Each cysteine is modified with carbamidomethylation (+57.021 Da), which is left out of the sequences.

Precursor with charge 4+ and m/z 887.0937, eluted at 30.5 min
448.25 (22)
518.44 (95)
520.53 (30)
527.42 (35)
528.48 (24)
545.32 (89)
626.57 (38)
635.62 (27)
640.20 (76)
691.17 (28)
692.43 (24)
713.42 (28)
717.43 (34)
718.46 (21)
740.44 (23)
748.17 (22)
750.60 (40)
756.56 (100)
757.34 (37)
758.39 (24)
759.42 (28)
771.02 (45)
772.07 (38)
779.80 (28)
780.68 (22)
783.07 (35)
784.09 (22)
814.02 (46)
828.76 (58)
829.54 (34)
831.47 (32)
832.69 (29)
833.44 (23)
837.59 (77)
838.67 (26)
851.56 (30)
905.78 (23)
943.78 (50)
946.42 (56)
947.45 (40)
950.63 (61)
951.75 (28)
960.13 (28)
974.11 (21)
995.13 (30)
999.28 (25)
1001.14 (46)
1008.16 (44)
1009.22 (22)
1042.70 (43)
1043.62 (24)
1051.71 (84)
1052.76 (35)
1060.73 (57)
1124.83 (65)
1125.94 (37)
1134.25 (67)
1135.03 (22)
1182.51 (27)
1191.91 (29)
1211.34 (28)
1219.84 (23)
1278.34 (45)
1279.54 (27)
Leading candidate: LRCN(deam)GDNDCGDFSDEDDCESEPRPPCRDR picked at isotope +1 - 75%; LRCNGDN(deam)DCGDFSDEDDCESEPRPPCRDR picked at isotope +1 - 10%
From protein: Complement component C9 (C9, P02748)
Protein positions: 117-145
Protein's organism: Homo sapiens
Assignments (best match): b4 = 545.32; y13 2+ = 837.59; y15 3+ or b11 2+ = 640.20; y18 2+ = 1134.25; y17 2+ = 1060.73; b8 = 946.42; y23 3+ = 943.78; y25 3+ = 1001.14; b11 = 1278.34; b8 iso1 = 947.45; b6 = 717.43; b7 = 831.47; y19 2+ = 1191.91; b12 2+ = 713.42; y10 2+ = 635.62; b11 iso1 = 1279.54; y22 3+ = 905.78; y20 2+ = 1219.84

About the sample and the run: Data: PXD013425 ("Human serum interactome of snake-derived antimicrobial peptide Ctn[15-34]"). Organism of origin: Homo sapiens. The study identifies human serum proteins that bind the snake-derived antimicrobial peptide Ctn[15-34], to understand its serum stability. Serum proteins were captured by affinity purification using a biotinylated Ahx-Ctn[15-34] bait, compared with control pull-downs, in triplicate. Protease used: trypsin. These are CID spectra acquired on LTQ Orbitrap Velos. Expect fragment mass errors of up to 0.5 m/z.